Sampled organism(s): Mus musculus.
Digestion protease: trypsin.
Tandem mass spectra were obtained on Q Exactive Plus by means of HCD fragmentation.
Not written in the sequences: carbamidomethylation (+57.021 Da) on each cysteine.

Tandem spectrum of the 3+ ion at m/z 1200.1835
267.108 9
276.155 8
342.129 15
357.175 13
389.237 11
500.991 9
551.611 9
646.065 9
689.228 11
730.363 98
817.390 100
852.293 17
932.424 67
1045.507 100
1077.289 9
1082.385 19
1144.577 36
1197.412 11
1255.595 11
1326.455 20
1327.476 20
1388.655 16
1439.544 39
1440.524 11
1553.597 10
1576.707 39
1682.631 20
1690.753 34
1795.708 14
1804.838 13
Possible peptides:
1. EHFCDYTEDELNEILNGMDEVLDSPEDLEK (confidence 98%)
Mods: only the fixed ones; Formula: C152H228N36O61S2; Calculated monoisotopic mass: 3597.5287 Da; Precursor mass error: -0.0 ppm; Intensity explained: 90%; Bonds covered: 20 of 29; Source protein: Ankyrin-2 (Ank2, Q8C8R3); Position in protein: 1074-1103; Taxon: Mus musculus; Neutral mass: 3597.529 Da; Order not fixed by the main ion series: E1-H2, F3-D5, T7-E8, G17-M18, D19-E20, P25-D27, E29-K30
Marked peaks:
267.11 b2
276.16 y2
342.13 internal PED
357.18 y6-17^2
389.24 y3
689.23 b5
730.36 y6
817.39 y7
852.29 b6
932.42 y8
1045.51 y9
1082.39 b8
1144.58 y10
1197.41 b9
1255.60 y11-18
1326.46 b10
1388.66 y12
1439.54 b11
1553.60 b12
1576.71 y14
1682.63 b13
1690.75 y15
1795.71 b14